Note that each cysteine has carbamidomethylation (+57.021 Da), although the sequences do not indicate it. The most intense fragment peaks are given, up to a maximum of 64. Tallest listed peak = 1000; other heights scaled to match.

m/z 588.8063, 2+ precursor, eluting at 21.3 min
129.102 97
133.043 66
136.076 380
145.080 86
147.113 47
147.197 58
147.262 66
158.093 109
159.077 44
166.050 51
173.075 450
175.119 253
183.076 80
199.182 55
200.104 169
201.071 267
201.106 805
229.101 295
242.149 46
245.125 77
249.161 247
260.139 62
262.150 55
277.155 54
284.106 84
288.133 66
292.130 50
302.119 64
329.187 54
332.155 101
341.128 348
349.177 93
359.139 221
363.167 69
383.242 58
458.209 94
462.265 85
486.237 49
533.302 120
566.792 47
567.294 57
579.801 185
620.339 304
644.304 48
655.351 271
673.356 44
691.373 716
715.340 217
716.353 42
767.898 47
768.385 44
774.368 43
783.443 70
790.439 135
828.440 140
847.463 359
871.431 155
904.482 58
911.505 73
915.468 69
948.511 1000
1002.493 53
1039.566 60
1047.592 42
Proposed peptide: no peptide assigned

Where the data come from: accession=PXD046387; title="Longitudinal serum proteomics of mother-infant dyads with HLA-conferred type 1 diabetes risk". Organism of origin: Homo sapiens. Conditions of this sample: material: cord blood serum; clinical group: HLA-conferred type 1 diabetes risk; time: birth. The enzyme used for digestion was trypsin. Instrument: Q Exactive HF (fragmentation by HCD).